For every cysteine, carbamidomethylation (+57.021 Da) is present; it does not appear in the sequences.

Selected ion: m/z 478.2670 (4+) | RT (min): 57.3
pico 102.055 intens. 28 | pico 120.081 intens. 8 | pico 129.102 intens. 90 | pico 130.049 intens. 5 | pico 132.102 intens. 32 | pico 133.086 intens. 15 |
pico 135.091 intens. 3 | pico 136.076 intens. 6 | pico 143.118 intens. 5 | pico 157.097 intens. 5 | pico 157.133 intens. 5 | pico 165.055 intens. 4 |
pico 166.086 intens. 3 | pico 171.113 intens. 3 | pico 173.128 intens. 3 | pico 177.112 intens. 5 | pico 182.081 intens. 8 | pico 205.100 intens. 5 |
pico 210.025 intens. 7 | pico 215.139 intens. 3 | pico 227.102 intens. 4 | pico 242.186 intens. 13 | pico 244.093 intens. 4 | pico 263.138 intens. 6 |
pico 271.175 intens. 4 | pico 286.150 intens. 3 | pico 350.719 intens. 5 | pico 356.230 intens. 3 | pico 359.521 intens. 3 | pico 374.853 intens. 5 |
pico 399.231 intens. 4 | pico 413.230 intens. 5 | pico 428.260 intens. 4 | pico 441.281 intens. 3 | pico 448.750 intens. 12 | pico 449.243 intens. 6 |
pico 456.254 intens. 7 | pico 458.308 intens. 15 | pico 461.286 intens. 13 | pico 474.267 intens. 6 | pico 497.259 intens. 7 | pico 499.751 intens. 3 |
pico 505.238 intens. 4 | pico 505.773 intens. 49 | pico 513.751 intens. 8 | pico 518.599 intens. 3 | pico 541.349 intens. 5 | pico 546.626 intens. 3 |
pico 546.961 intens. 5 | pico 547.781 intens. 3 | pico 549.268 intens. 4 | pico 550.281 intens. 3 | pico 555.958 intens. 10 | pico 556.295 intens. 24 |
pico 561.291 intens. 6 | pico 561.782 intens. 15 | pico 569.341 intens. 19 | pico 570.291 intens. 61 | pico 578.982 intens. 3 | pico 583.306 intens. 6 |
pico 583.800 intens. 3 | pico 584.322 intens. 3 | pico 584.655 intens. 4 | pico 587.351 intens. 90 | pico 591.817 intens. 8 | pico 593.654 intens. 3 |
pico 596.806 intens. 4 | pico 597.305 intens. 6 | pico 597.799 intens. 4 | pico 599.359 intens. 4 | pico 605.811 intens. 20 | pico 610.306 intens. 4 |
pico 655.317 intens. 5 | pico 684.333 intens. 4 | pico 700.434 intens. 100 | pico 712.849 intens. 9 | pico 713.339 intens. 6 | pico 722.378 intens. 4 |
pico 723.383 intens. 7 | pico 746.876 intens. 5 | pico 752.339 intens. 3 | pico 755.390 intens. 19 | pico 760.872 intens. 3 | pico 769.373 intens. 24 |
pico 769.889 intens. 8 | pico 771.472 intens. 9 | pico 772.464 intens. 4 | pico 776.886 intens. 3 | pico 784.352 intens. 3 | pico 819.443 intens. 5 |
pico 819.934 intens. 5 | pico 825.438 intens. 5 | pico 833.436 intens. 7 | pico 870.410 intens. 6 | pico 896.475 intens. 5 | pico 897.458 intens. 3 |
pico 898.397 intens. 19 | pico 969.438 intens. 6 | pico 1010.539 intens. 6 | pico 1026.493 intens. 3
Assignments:
102.055 → imm E
132.102 → y1
143.118 → internal-GL-CO
171.113 → internal-GL
227.102 → internal-PE
242.186 → b2
244.093 → internal-NE
286.150 → internal-ER
350.719 → y6++
356.230 → b3
399.231 → internal-LER
413.230 → b7++
441.281 → y4-NH3
448.750 → b8++
456.254 → internal-LERG
458.308 → y4
497.259 → b9-NH3++
505.773 → b9++
555.958 → b15+++
561.291 → b10-H2O++
561.782 → b10-NH3++
569.341 → y5-H2O
570.291 → b10++
587.351 → y5
593.654 → b16+++
596.806 → b11-H2O++
599.359 → b5
605.811 → b11++
700.434 → y6
771.472 → y7
833.436 → b15++
1010.539 → b9
Candidates, best first:
#1 IKNSRPEANEALERGLL 98%
PTMs: none
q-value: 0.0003
Source protein: Chloride intracellular channel protein 4 (CLIC4, Q9Y696)
Measured neutral mass: 1909.039 Da
Stretches of unproven order: I1-K2, S4-R5, P6-E7, R14-G15

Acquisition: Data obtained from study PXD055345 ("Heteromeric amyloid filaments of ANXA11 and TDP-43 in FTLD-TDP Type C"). This one is from Homo sapiens. Sample details: material: prefrontal cortex, sarkosyl-insoluble filament extract; clinical group: FTLD-TDP type C; extract: sarkosyl-insoluble, chymotrypsin digest; fraction: 3. Digestion of the proteins employed chymotrypsin. Precursors were fragmented using HCD; instrument: Q Exactive Plus.